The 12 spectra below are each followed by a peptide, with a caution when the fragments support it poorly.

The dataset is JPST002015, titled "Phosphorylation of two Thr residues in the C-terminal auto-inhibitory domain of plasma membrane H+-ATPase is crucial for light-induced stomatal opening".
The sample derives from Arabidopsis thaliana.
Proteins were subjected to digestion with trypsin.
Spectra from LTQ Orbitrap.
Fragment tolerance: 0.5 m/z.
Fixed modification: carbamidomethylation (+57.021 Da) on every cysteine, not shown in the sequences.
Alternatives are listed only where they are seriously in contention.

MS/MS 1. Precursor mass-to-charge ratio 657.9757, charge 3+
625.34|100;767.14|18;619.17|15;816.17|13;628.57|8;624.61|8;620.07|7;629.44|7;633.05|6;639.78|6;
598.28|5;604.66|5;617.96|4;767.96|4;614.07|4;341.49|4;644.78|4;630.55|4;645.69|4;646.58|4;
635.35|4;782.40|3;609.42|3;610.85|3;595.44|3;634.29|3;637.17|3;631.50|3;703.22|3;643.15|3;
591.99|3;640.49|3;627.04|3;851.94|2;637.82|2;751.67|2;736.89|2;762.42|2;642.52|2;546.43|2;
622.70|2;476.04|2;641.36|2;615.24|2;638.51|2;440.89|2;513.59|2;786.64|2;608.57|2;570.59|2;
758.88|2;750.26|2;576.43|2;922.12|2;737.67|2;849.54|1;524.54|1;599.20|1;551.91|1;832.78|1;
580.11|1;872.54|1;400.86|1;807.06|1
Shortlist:
1) GNNDRPKPAGEAS[+79.9663]QQPPK with an M+1 precursor (high)
PTMs: phosphorylation on S13 | Chemical formula: C78H128N27O31P | Monoisotopic mass: 1969.9007 Da
What each peak is:
m/z 625.34: precursor-98^3
m/z 736.89: y14-98^2
m/z 767.14: b15-98^2
m/z 782.40: b7
m/z 816.17: b15^2

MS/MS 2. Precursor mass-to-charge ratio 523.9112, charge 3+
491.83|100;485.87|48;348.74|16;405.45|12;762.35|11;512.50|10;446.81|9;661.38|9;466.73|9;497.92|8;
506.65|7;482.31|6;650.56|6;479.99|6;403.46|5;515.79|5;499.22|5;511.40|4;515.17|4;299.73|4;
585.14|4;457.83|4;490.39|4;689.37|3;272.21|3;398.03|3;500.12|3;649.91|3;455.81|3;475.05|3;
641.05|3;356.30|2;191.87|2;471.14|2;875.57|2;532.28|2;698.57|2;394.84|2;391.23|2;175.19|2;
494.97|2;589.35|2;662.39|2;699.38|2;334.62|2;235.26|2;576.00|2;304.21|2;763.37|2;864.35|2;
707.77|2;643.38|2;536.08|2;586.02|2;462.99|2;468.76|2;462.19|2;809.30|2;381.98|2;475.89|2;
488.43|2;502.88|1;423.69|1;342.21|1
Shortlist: unknown

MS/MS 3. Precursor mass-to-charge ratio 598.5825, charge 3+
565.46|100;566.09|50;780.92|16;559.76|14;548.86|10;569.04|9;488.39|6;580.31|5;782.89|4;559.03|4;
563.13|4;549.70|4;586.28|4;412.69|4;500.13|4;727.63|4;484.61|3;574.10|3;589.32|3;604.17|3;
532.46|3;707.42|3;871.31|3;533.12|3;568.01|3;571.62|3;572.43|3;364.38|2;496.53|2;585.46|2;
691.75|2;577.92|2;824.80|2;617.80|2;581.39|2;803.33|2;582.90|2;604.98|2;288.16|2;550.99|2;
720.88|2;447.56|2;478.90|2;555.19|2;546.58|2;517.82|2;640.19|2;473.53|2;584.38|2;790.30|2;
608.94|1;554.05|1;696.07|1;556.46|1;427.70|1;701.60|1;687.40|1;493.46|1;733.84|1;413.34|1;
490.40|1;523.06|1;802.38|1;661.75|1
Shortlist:
1) TRS[+79.9663]FDDS[+79.9663]PPAAAELR with an M+1 precursor (medium)
2) T[+79.9663]RSFDDS[+79.9663]PPAAAELR with an M+1 precursor (very low)
What each peak is (best match):
m/z 364.38: y7^2
m/z 488.39: y4
m/z 496.53: y9^2
m/z 565.46: precursor-98^3
m/z 569.04: b10-98^2
m/z 589.32: b5-98
m/z 727.63: y7

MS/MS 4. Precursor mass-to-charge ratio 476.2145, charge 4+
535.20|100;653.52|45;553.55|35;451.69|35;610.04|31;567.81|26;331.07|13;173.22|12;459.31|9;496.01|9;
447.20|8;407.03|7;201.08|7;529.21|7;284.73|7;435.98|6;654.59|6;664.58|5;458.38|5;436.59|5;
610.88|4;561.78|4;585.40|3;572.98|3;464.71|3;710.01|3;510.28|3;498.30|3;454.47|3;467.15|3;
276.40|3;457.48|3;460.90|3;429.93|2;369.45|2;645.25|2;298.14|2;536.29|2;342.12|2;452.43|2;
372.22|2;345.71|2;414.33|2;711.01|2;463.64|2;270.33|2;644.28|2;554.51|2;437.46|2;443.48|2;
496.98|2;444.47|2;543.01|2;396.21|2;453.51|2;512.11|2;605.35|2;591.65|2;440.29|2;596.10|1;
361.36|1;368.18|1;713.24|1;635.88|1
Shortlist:
1) SLS[+79.9663]DISLDYHREEEK with an M+1 precursor (medium)
2) S[+79.9663]LSDISLDYHREEEK with an M+1 precursor (very low)
What each peak is (best match):
m/z 173.22: a2
m/z 201.08: b2
m/z 331.07: y7^3
m/z 447.20: b8-18^2
m/z 451.69: precursor-98^4
m/z 496.01: y7^2
m/z 498.30: b5-98
m/z 535.20: y13-98^3
m/z 553.55: y8^2
m/z 567.81: y13^3
m/z 610.04: y9^2
m/z 653.52: y10^2
m/z 710.01: y11^2

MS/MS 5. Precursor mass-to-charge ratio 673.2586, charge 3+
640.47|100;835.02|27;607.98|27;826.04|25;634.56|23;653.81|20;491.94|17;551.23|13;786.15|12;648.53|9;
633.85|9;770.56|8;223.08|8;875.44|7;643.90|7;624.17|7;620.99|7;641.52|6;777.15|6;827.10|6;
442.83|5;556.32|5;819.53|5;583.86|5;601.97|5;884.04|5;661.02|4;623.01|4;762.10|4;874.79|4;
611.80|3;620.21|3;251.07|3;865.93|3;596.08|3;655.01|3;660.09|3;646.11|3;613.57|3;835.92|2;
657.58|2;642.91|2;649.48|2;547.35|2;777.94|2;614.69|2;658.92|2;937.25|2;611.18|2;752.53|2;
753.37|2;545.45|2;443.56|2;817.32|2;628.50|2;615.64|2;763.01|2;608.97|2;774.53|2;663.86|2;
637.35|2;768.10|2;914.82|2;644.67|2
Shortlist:
1) SYES[+79.9663]DDEEPRKS[+79.9663]TGTR with an M+1 precursor (low)
2) SYES[+79.9663]DDEEPRKSTGT[+79.9663]R with an M+1 precursor (very low)
3) SYES[+79.9663]DDEEPRKST[+79.9663]GTR with an M+1 precursor (very low)
What each peak is (best match):
m/z 223.08: a2
m/z 251.07: b2
m/z 442.83: y8-98^2
m/z 491.94: y8^2
m/z 596.08: b10-98^2
m/z 620.99: y10^2
m/z 640.47: precursor-98^3
m/z 660.09: b11-98^2
m/z 770.56: y13-98^2
m/z 777.15: b6
m/z 819.53: y13^2
m/z 835.02: y14-98^2
m/z 884.04: y14^2
m/z 937.25: b8-98

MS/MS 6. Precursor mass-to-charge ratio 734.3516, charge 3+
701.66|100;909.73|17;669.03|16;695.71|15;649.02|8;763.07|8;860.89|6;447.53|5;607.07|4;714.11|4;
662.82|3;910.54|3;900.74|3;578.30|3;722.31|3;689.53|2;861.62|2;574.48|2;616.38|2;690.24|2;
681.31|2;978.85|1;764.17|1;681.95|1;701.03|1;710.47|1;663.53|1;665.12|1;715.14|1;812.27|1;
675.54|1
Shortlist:
1) ASGS[+79.9663]PPVPVMHS[+79.9663]PPRPVTVK with an M+1 precursor (low)
2) AS[+79.9663]GSPPVPVMHS[+79.9663]PPRPVTVK with an M+1 precursor (very low)
3) ASGS[+79.9663]PPVPVMHSPPRPVT[+79.9663]VK with an M+1 precursor (very low)
What each peak is (best match):
m/z 447.53: y8^2
m/z 578.30: b7-98
m/z 649.02: y18-98^3
m/z 701.66: precursor-98^3
m/z 714.11: y13-98^2
m/z 763.07: y13^2
m/z 909.73: y16^2

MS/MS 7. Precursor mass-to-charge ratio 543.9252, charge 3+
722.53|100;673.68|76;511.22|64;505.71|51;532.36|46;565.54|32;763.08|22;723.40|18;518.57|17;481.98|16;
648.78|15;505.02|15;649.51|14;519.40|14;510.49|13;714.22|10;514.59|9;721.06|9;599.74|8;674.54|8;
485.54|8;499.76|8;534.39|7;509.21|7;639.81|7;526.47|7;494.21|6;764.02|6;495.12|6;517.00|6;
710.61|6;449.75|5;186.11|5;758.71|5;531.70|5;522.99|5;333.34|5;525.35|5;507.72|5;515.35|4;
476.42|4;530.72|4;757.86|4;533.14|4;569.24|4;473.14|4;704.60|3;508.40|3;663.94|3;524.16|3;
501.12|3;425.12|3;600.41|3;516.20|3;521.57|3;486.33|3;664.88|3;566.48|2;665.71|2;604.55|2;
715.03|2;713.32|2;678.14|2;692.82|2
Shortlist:
1) NAFS[+79.9663]PSSHVHLQPK with an M+1 precursor (high)
PTMs: phosphorylation on S4 | Chemical formula: C69H106N21O23P | Monoisotopic mass: 1627.7508 Da
What each peak is:
m/z 481.98: y12^3 or b4-18
m/z 505.71: y13^3
m/z 511.22: precursor-98^3
m/z 565.54: y10^2
m/z 599.74: y11-98^2
m/z 648.78: y11^2
m/z 721.06: y6
m/z 722.53: y12^2

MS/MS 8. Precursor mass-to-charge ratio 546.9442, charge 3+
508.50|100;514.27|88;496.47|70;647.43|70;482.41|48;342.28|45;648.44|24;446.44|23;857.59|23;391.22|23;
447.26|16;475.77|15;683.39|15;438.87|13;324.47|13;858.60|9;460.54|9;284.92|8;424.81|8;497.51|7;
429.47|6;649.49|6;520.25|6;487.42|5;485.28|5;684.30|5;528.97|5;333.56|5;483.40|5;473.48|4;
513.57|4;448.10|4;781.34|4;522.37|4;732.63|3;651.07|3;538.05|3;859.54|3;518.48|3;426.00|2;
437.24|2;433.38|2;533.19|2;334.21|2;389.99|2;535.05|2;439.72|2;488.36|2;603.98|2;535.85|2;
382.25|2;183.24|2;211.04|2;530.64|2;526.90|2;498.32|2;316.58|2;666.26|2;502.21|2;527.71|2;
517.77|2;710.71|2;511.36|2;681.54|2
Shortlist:
1) DGERRS[+79.9663]PLPLVYR with an M+1 precursor (high)
PTMs: phosphorylation on S6 | Chemical formula: C68H113N22O23P | Monoisotopic mass: 1636.8087 Da
What each peak is:
m/z 324.47: y5^2
m/z 342.28: b6-98^2
m/z 391.22: b6^2
m/z 429.47: y7^2
m/z 437.24: y3
m/z 446.44: y10^3
m/z 475.77: y12-98^3
m/z 496.47: b8^2
m/z 508.50: y12^3
m/z 514.27: precursor-98^3
m/z 647.43: y5
m/z 648.44: y5 isotope
m/z 651.07: b11^2
m/z 683.39: b12-98^2 or b6-98
m/z 781.34: b6
m/z 857.59: y7
m/z 858.60: y7 isotope

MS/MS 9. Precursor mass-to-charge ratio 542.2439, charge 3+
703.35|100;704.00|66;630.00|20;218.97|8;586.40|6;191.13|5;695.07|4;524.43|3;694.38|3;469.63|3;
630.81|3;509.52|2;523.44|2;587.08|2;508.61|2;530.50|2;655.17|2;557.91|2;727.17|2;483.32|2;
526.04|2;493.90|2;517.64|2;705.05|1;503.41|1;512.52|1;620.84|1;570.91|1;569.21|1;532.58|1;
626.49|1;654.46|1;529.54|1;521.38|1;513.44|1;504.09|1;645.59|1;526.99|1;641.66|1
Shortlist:
1) SMFSGFTETPKS[+79.9663]PK with an M+1 precursor (medium)
2) SMFSGFTET[+79.9663]PKSPK with an M+1 precursor (very low)
What each peak is (best match):
m/z 191.13: a2
m/z 218.97: b2
m/z 586.40: y10^2
m/z 630.00: y11^2
m/z 694.38: y12-18^2
m/z 703.35: y12^2

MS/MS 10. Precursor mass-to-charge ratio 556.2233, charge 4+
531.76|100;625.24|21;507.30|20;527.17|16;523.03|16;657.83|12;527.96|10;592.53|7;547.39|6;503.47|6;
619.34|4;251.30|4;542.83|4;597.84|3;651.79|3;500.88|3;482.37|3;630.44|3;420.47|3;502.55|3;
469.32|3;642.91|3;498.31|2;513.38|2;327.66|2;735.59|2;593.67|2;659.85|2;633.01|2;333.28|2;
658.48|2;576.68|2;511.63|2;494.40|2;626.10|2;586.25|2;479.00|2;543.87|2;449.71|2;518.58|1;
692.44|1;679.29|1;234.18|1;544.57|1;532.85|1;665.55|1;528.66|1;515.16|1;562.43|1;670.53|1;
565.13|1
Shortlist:
1) IHGGEGKS[+79.9663]HDGEGKS[+79.9663]HDGEK with an M+1 precursor (medium)
What each peak is:
m/z 251.30: b2
m/z 327.66: y6-98^2
m/z 469.32: y8^2
m/z 500.88: b10-98^2
m/z 513.38: y10-98^2
m/z 531.76: precursor-98^4
m/z 625.24: y18-98^3
m/z 642.91: b12^2
m/z 657.83: y18^3
m/z 735.59: b14^2

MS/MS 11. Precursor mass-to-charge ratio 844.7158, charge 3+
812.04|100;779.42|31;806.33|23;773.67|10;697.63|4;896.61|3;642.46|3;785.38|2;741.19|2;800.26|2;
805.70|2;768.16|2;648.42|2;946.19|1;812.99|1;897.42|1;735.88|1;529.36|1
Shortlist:
1) DLS[+79.9663]RGEATLDRS[+79.9663]QGQDLGPVTR with an M+1 precursor (low)
What each peak is:
m/z 642.46: y6
m/z 697.63: y12^2
m/z 773.67: y21-98^3
m/z 806.33: y21^3
m/z 812.04: precursor-98^3
m/z 896.61: b16-98^2

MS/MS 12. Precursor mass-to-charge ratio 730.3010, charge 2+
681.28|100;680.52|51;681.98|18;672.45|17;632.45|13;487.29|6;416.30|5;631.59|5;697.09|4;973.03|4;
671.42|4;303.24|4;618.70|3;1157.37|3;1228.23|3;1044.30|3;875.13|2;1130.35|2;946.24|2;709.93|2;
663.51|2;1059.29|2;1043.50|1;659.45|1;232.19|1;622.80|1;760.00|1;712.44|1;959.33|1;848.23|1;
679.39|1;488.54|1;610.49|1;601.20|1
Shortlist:
1) TAET[+79.9663]CPSSEIQR with an M+1 precursor (low)
What each peak is:
m/z 303.24: y2
m/z 416.30: y3
m/z 632.45: y5
m/z 681.28: precursor-98^2
m/z 1157.37: y9